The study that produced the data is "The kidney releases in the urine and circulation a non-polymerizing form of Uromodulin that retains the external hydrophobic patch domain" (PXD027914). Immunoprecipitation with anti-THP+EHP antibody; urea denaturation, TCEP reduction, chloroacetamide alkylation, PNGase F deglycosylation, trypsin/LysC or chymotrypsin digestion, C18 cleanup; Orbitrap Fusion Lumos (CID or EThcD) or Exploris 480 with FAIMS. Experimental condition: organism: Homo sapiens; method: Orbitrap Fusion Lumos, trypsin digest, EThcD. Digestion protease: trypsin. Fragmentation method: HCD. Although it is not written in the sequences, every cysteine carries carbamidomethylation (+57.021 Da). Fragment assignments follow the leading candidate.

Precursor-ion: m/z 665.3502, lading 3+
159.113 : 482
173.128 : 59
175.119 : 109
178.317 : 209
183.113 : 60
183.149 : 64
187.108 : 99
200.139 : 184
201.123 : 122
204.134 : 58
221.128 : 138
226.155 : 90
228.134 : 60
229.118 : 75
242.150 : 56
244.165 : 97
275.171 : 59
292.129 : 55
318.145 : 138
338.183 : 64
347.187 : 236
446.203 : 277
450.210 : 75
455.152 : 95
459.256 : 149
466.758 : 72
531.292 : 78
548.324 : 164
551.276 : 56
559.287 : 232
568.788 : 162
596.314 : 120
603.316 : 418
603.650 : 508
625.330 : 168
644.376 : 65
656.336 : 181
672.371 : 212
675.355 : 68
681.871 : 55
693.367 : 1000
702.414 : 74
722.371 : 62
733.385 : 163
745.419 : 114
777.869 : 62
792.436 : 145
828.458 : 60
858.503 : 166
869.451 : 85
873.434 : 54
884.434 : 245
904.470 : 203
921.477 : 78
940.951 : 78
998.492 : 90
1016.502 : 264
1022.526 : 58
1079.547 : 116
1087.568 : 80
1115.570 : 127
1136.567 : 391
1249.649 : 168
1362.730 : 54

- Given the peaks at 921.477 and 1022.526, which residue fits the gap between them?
  A residue mass of 101.048, that of threonine (T), matches the observed gap of 101.049.

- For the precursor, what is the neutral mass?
  (m/z − 1.00728) × 3 = 1993.029 Da.

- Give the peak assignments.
  159.113 a2 | 187.108 b2 | 201.123 int. EV-CO | 221.128 y5-H2O^2 | 226.155 y2-H2O | 228.134 int. LGG | 229.118 int. EV | 242.150 int. QL | 244.165 y2 | 292.129 int. YQ | 318.145 int. PGY | 338.183 y7-H2O^2 | 347.187 y7^2 | 446.203 int. PGYQ | 450.210 int. PHGAS | 459.256 y5 | 559.287 int. PGYQL | 568.788 y12^2 | 596.314 y6 | 603.316 y18^3 | 603.650 y18^3 iso1 | 625.330 y13^2 | 672.371 int. PGYQLL | 675.355 y7-H2O | 681.871 y14^2 | 693.367 y7 | 792.436 y8 | 904.470 y18^2 | 921.477 y9 | 1022.526 y10 | 1079.547 y11 | 1136.567 y12 | 1249.649 y13 | 1362.730 y14

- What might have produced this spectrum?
  SVPGYQLLGGTEVPHGASPK, 0.99